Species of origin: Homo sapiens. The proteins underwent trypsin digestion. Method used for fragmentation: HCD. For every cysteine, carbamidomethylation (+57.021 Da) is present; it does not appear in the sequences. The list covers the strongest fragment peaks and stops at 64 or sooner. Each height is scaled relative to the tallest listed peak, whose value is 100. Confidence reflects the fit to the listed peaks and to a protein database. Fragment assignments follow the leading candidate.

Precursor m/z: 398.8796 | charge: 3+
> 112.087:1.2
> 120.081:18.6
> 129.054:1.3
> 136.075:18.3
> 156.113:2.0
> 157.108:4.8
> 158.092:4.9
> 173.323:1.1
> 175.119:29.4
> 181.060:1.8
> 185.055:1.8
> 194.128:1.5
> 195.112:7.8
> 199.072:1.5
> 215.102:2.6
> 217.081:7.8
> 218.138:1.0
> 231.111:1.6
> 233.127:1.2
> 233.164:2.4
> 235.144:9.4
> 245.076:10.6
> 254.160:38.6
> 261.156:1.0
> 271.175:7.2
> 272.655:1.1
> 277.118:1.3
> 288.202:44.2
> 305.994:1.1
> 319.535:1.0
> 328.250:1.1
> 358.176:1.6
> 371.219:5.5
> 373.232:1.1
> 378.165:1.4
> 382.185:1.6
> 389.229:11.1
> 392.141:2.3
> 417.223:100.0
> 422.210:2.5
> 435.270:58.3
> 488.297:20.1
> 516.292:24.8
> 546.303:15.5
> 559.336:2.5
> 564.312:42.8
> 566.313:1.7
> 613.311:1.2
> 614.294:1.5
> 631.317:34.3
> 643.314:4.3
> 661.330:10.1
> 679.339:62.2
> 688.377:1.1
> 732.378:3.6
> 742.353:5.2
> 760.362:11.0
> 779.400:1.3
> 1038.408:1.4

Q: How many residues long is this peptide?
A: The peptide is 9 residues long.

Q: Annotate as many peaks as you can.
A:
imm(R-NH3) 112.087
imm(F) 120.081
imm(Y) 136.075
y1-H2O 157.108
y1-NH3 158.092
y1 175.119
VD internal 215.102
DE-CO internal 217.081
y3++ 218.138
DE internal 245.076
b2 254.160
y2-NH3 271.175
EF internal 277.118
y2 288.202
YVD internal 378.165
a3 389.229
DEF internal 392.141
b3 417.223
y3 435.270
a4 488.297
b4 516.292
y4-H2O 546.303
y4 564.312
b5-H2O 613.311
b5-NH3 614.294
b5 631.317
y5-H2O 661.330
y5 679.339
b6-H2O 742.353
b6 760.362

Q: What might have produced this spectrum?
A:
#1 RPYVDEFLR [99%]

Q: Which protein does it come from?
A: Carboxy-terminal domain RNA polymerase II polypeptide A small phosphatase 2 (CTDSP2, O14595), residues 143 to 151.

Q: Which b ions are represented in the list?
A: b2, b3, b4, b5 and b6.

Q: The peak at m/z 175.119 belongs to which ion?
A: mz=175.119; ion=y1; description=the last residue (R), charge 1+

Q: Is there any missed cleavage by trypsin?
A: No missed cleavages.